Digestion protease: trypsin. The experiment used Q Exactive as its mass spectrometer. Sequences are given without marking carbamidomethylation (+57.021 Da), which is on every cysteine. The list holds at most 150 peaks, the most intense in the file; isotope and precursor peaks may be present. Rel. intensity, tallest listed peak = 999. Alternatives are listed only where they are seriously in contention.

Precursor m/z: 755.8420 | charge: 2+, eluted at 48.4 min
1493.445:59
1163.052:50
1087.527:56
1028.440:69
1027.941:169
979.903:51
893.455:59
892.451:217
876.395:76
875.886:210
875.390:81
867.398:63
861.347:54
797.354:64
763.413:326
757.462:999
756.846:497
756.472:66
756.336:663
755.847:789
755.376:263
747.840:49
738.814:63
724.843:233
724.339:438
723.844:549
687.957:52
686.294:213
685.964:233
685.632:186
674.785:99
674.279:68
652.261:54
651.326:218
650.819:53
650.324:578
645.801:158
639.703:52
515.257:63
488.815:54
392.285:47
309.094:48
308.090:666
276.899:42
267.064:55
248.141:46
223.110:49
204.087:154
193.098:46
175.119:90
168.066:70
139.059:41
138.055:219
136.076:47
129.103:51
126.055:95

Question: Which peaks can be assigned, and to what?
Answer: 136.076 (imm(Y)), 175.119 (y1+), 193.098 (a2+), 515.257 (y8++), 645.801 (y11++), 650.324 (y5+), 651.326 (y5+ isotope), 723.844 (precursor-CH4SO++), 724.339 (precursor-CH4SO++ isotope), 724.843 (precursor-CH4SO++ 2nd isotope), 763.413 (y6+), 797.354 (b8-CH4SO+), 861.347 (b8+), 892.451 (y7+), 893.455 (y7+ isotope)

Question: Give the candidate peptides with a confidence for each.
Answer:
* GYGM(ox)GHELPTNYR | 99%

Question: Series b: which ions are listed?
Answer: b8.

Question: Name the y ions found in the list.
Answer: y1, y5, y6, y7, y8 and y11.

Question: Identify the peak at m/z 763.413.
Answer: What appears at m/z 763.413 is y6+, namely the last 6 residues (LPTNYR), charge 1+.

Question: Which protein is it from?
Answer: Putative vitellogenin-1 (A0A4D5RGV6, Ixodes scapularis), residues 163 to 175.